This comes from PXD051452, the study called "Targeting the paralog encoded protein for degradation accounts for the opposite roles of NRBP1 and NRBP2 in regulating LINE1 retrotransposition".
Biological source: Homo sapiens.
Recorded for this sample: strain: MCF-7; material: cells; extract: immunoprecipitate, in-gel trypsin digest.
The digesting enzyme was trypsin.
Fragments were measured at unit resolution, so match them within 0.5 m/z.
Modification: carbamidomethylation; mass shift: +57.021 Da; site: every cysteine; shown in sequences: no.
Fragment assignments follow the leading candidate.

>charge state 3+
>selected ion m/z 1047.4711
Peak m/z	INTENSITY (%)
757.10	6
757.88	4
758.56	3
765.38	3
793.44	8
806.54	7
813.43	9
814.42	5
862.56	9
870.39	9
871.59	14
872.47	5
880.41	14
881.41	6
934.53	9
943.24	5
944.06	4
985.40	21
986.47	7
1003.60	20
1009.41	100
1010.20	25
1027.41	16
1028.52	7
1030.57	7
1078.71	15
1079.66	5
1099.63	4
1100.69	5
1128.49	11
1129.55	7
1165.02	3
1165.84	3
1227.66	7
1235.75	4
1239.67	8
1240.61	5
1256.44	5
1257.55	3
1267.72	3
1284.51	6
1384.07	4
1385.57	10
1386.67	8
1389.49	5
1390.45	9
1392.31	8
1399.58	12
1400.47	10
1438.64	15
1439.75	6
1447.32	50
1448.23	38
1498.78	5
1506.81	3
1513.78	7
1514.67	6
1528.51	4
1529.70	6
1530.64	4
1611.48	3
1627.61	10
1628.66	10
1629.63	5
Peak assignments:
793.44: y8+
880.41: y9+
1027.41: y10+
1128.49: y11+
1385.57: y13+
1513.78: y14+
1078.71: y20++
1235.75: y24++
813.43: b8+
870.39: b9+
985.40: b10+
1284.51: b13+
1627.61: b16+
1447.32: b28++
1009.41: y29+++ or y10-H2O+
881.41: y9+ 13C
986.47: b10+ 13C
1028.52: y10+ 13C
1129.55: y11+ 13C
1386.67: y13+ 13C
1514.67: y14+ 13C
1628.66: b16+ 13C
Candidate: DSRPSQAAGDNQGD[Methyl]E[Methyl]AKEQTFSGGTSQDTK
Posterior probability: 30%
Other contenders: DSRPSQAAGDNQGDE[Methyl]AKE[Methyl]QTFSGGTSQDTK [20%]; DSRPSQAAGDNQGDE[Methyl]AK[Methyl]EQTFSGGTSQDTK [15%]; DSRPSQAAGDNQGDEAK[Methyl]E[Methyl]QTFSGGTSQDTK [15%]
The doubt is over which residue is modified.
Protein match: Thyroid hormone receptor-associated protein 3 (THRAP3, Q9Y2W1)
Species: Homo sapiens
Precursor neutral mass: 3139.391 Da